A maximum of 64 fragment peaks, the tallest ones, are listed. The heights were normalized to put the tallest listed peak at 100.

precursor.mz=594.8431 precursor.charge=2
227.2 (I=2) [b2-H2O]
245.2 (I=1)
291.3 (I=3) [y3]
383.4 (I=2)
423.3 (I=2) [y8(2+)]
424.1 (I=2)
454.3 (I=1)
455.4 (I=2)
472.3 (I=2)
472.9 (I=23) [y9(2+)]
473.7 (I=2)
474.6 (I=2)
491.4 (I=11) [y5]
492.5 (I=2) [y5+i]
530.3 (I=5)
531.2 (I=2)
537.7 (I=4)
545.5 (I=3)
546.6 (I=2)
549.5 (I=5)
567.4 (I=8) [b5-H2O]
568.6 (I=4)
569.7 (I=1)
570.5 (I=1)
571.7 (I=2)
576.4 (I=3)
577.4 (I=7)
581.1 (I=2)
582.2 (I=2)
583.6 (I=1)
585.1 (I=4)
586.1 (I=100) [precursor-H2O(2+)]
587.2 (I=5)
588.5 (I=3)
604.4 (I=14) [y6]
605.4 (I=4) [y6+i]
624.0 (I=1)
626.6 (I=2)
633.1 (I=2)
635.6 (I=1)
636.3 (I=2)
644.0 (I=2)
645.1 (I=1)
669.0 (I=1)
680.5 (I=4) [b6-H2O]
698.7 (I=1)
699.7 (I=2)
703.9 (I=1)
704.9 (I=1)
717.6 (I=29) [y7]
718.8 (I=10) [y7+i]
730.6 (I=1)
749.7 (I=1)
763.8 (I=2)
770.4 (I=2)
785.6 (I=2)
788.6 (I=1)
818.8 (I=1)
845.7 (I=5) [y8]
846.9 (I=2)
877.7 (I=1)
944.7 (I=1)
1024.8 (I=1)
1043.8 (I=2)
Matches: {"EDVKLLSISGK": "99%"}
Modified residues: none; Elemental formula: C52H93N13O18; Calculated monoisotopic mass: 1187.6762 Da; Backbone bonds with an ion: 6 of 10; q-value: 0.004; Protein: Nucleophosmin (NPM1, P06748); Residues: 131-141; Measured neutral mass: 1187.672 Da; Termini: one end was not made by the enzyme; Residues the ladder does not order: E1-D2, S7-I8, S9-K11

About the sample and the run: The sample under study is from Homo sapiens. Digestion: trypsin. Tandem mass spectra were obtained on LTQ Orbitrap Velos by means of CID fragmentation. Fragment tolerance: 0.5 m/z.